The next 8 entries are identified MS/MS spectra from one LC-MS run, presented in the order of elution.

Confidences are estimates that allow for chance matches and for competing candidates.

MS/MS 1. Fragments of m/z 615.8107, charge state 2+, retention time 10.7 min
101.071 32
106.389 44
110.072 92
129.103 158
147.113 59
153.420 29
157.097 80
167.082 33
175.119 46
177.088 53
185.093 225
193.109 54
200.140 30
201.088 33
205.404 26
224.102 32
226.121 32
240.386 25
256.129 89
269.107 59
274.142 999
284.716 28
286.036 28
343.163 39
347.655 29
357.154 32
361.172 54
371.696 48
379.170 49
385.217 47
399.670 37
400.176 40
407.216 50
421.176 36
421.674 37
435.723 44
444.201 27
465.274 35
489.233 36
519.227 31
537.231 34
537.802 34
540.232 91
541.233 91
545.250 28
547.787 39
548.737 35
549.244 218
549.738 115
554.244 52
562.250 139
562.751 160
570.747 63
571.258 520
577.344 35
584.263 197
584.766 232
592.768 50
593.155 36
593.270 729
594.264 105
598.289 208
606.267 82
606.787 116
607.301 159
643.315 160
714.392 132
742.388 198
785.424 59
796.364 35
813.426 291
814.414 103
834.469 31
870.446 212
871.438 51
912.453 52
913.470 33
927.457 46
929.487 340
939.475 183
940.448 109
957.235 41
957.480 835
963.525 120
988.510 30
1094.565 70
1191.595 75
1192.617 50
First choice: RLDSGNVAGSPSA, probability 99%
Calculated mass: 1229.6000 Da
Peak assignments: 177.09: y2, 256.13: y3-H2O, 274.14: y3, 343.16: y4-H2O, 361.17: y4, 371.70: b7^2+, 385.22: b3, 407.22: b8^2+, 435.72: b9^2+, 489.23: y6, 607.30: prec-NH3^2+, 643.32: b6, 714.39: a7, 742.39: b7, 785.42: a8, 813.43: b8, 870.45: b9, 929.49: a10, 939.48: b10-H2O, 940.45: b10-NH3, 957.48: b10

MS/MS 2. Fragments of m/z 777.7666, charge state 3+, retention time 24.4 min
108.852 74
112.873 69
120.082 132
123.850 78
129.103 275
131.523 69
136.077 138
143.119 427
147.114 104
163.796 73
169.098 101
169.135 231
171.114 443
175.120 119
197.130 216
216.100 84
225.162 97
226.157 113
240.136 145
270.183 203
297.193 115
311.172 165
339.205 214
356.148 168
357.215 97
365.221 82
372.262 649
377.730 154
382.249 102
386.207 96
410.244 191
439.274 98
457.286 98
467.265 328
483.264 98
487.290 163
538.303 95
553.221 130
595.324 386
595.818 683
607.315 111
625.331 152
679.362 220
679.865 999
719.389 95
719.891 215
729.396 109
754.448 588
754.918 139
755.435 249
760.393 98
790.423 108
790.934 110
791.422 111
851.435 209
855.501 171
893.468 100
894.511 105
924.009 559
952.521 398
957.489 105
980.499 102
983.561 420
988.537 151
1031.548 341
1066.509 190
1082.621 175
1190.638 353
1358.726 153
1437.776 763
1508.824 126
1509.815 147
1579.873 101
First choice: GLVSAGPGLAAPEEVGATPAVDPKK, probability 90%
Calculated mass: 2330.2482 Da
Peak assignments: 129.10: y1-H2O, 143.12: a2, 147.11: y1, 169.10: int AP, 171.11: b2, 216.10: int SAG, 226.16: int PK, 240.14: int AAP, 270.18: b3, 339.21: b4-H2O, 356.15: int PEE, 357.22: b4, 372.26: y3, 377.73: y7^2+, 410.24: b5-H2O, 467.27: b6-H2O, 487.29: y4, 719.39: y14^2+, 754.45: y7, 754.92: y15^2+, 790.42: y16^2+, 855.50: y8, 894.51: b11, 924.01: y19^2+, 952.52: y20^2+, 983.56: y10, 1031.55: y22^2+, 1082.62: y11, 1437.78: y14, 1508.82: y15, 1509.82: y15 isotope, 1579.87: y16

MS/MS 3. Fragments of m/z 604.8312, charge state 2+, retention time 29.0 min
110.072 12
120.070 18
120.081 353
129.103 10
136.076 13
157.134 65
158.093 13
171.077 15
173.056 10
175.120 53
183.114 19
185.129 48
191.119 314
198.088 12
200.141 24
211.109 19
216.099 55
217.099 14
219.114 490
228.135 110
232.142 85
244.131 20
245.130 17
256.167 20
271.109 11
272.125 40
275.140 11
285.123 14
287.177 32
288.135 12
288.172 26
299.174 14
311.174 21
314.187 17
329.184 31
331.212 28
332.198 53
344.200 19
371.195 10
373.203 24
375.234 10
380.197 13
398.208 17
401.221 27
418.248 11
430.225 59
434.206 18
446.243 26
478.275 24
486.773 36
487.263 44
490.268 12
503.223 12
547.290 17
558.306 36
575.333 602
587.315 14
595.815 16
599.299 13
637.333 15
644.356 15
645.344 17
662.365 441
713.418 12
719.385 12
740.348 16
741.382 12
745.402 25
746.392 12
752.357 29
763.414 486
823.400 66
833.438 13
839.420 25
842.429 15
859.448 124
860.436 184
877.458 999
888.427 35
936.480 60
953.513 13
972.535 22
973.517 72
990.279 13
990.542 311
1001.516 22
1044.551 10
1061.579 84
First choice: FAINTSPFVGR, probability 99%
Calculated mass: 1207.6350 Da
Peak assignments: 120.08: F immonium, 157.13: int AI-CO, 158.09: y1-NH3, 175.12: y1, 185.13: int AI, 191.12: a2, 198.09: int NT-H2O, 200.14: int IN-CO, 216.10: int NT, 219.11: b2, 228.14: int IN, 232.14: y2, 245.13: int PF, 288.17: y5^2+, 299.17: int AIN, 311.17: int INT-H2O, 314.19: b3-H2O, 329.18: int INT, 331.21: y3, 332.20: b3, 344.20: int PFV, 373.20: y7-H2O^2+, 401.22: int PFVG, 418.25: a4, 430.23: y8-H2O^2+, 446.24: b4, 478.28: y4, 486.77: y9-H2O^2+, 487.26: y9-NH3^2+, 547.29: b5, 558.31: y5-NH3, 575.33: y5, 644.36: y6-H2O, 645.34: y6-NH3, 662.37: y6, 745.40: y7-H2O, 746.39: y7-NH3, 763.41: y7, 859.45: y8-H2O, 860.44: b8-H2O, 877.46: y8, 972.54: y9-H2O, 973.52: y9-NH3, 990.54: y9, 1044.55: y10-NH3, 1061.58: y10

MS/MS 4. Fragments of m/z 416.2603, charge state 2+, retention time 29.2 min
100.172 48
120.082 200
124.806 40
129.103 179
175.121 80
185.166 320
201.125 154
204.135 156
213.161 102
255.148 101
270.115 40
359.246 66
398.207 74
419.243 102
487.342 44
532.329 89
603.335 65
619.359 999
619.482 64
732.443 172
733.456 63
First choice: VLSLFPR, probability 99%
Calculated mass: 830.5014 Da
Peak assignments: 120.08: F immonium, 175.12: y1, 185.17: a2, 201.13: int LS, 213.16: b2, 255.15: y2-NH3, 419.24: y3, 532.33: y4, 619.36: y5, 732.44: y6

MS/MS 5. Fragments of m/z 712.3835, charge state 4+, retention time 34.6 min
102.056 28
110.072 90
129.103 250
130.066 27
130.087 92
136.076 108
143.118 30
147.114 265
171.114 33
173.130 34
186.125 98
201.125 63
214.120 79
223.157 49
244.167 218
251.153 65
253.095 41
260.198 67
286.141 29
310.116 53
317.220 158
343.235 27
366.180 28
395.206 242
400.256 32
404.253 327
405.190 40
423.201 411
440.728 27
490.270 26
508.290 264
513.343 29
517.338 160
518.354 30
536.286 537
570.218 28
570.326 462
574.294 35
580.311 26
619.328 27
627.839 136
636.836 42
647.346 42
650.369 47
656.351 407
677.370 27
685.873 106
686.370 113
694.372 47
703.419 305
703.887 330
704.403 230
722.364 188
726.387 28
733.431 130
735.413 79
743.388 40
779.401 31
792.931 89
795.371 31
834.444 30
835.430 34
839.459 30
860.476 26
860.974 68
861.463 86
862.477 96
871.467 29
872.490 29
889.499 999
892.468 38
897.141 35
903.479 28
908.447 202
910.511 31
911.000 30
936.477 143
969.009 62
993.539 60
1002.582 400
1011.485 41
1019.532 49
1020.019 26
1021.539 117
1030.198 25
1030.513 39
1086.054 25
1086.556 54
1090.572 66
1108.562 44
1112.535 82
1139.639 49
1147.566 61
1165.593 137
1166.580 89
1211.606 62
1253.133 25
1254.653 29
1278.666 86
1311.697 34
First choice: KLVEGKEPEGGFVVDTADLEGYLGVPK, probability 99%
Calculated mass: 2845.4749 Da
Peak assignments: 102.06: E immonium, 129.10: y1-H2O, 130.09: y1-NH3, 136.08: Y immonium, 147.11: y1, 244.17: y2, 343.24: y3, 400.26: y4, 513.34: y5, 677.37: b13-NH3^2+, 685.87: b13^2+, 686.37: b13^2+ isotope, 733.43: y7, 735.41: b14^2+, 792.93: b15^2+, 834.44: b16-H2O^2+, 835.43: b24^3+, 862.48: y8, 936.48: b18^2+, 993.54: b9-NH3, 1086.05: b21^2+, 1086.56: b21^2+ isotope, 1090.57: y10, 1254.65: b12-NH3

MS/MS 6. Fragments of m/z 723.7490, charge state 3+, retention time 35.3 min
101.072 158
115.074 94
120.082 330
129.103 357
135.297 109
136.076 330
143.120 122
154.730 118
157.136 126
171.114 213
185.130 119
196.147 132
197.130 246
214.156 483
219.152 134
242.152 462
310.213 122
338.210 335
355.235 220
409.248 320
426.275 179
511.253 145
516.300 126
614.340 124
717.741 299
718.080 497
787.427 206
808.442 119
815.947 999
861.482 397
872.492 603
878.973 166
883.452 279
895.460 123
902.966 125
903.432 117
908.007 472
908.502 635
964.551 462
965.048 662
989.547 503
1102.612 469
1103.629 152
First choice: QLLALGGEATLLQSTAERVAK, probability 90%
Calculated mass: 2168.2165 Da
Peak assignments: 101.07: a1, 129.10: y1-H2O, 143.12: int LG-CO, 157.14: int LA-CO, 171.11: int LG, 185.13: int LA, 214.16: a2, 242.15: b2, 338.21: b3-NH3, 355.24: b3, 409.25: b4-NH3, 426.28: b4, 717.74: prec-H2O^3+, 718.08: prec-NH3^3+, 787.43: y15^2+, 815.95: y16^2+, 861.48: y8, 872.49: y17^2+, 908.01: y18^2+, 908.50: y18^2+ isotope, 964.55: y19^2+, 965.05: y19^2+ isotope, 989.55: y9, 1102.61: y10

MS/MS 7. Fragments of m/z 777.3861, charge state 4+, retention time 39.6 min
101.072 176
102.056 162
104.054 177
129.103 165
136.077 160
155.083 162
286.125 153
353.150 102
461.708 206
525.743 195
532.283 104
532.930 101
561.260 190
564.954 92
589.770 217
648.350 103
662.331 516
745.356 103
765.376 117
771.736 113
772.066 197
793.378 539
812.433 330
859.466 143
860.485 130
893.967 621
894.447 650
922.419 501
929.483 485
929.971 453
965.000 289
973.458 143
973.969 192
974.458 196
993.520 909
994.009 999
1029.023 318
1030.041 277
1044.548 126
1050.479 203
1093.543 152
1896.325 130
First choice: ARYEAAMEQAGAAYAELQEILASHGRGDK, probability 90%
Calculated mass: 3105.4938 Da
Peak assignments: 101.07: Q immonium, 102.06: E immonium, 104.05: M immonium, 129.10: y1-H2O, 136.08: Y immonium, 461.71: b8^2+, 525.74: b9^2+, 532.28: y5, 561.26: b10^2+, 589.77: b11^2+, 662.33: b6, 765.38: a7, 772.07: y22^3+, 793.38: b7, 812.43: y15^2+, 893.97: y16^2+, 922.42: b8, 929.48: y17^2+, 965.00: y18^2+, 993.52: y19^2+, 1029.02: y20^2+, 1050.48: b9

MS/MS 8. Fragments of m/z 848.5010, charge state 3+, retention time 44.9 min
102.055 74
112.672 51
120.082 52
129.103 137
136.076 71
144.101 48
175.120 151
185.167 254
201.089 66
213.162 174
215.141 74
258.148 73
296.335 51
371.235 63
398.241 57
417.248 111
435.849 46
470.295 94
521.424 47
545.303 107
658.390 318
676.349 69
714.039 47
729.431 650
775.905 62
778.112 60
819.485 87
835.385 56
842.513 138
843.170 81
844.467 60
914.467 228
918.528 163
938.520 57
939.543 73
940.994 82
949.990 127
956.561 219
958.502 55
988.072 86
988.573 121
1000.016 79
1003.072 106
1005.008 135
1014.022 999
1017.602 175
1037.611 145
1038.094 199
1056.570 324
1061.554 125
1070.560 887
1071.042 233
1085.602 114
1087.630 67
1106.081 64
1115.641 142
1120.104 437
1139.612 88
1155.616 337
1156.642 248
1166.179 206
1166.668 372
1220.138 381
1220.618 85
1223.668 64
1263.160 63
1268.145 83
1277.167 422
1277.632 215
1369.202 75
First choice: VLTGVVVSDKADKTIVVMVETLVK, probability 90%
Calculated mass: 2542.4656 Da
Peak assignments: 102.06: E immonium, 129.10: y1-H2O, 185.17: a2, 213.16: b2, 371.24: b4, 470.30: b5, 729.43: y13-NH3^2+, 918.53: y8, 938.52: y17^2+, 988.07: y18^2+, 988.57: y18^2+ isotope, 1017.60: y9, 1037.61: y19^2+, 1115.64: y21^2+, 1166.18: y22^2+
Probable second peptide in the scan: EFTVEVNEIRRPEIDAQLVAENIALQLER, 4+, precursor 849.46. Ions: 175.12: y1, 417.25: y3, 545.30: y4, 658.39: y5, 842.51: y7, 956.56: y8, 1085.60: y9, 1156.64: y10

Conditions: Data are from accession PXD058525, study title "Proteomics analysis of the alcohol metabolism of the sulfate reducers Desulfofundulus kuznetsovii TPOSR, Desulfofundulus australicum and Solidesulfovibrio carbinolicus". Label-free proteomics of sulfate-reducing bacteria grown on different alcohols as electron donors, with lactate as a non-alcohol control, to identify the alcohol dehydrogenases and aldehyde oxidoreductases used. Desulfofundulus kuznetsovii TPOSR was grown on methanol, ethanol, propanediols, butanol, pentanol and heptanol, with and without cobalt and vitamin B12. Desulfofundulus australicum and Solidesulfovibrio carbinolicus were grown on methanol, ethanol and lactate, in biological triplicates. Mid-exponential cells pelleted, sonicated, reduced (DTT), urea-denatured, acrylamide-alkylated, protein aggregation capture on magnetic beads, on-bead trypsin digestion, C8 cleanup; label-free nLC-MS/MS on Orbitrap Exploris 480. Sample details: material: cells; genotype: wild type; treatment: electron donor: ethanol; dose: 20 mM; medium: sulfate basal medium with cobalt and vitamin B12; time: mid-exponential phase. Cleaved with trypsin. How were the spectra acquired? On Orbitrap Exploris 480, using HCD.